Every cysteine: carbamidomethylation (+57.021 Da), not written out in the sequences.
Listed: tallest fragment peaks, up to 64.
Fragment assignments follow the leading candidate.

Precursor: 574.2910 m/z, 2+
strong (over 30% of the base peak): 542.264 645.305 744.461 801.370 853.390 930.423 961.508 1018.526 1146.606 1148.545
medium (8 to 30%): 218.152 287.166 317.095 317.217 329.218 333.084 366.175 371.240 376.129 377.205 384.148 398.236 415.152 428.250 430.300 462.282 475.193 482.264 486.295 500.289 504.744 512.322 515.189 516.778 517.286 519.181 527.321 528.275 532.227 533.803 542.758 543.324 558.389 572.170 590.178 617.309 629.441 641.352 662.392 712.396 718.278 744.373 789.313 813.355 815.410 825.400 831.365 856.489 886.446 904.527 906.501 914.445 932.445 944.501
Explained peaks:
y2 +AK 218.15
y3 +V 317.22
y4 +I 430.30
y5 +K 558.39
y6 +A 629.44
y7 +D 744.46
y9 +GC 961.51
y10²⁺ +A 516.78
b6 590.18
b7 +K 718.28
b8 +I 831.37
b9 +V 930.42
y9-NH3 944.50
b6-H2O 572.17
b8-H2O 813.36
int GCD 333.08
int DAKI 428.25
int CDAK 475.19
Call: DAGCDAKIVAK - 99%
Modified residues: only the fixed ones
Formula: C47H82N14O17S
Matched intensity: 32%
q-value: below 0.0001
Order not fixed by the main ion series: G3-C4, A10-K11

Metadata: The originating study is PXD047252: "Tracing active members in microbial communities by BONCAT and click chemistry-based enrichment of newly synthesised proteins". Species listed for the study: Saccharomyces cerevisiae and Escherichia coli str. K-12 substr. W3110. Sample conditions: extract: newly synthesised protein eluate (amino acid-blocked streptavidin beads). Digested with trypsin. Instrument | Bruker Daltonics timsTOF series.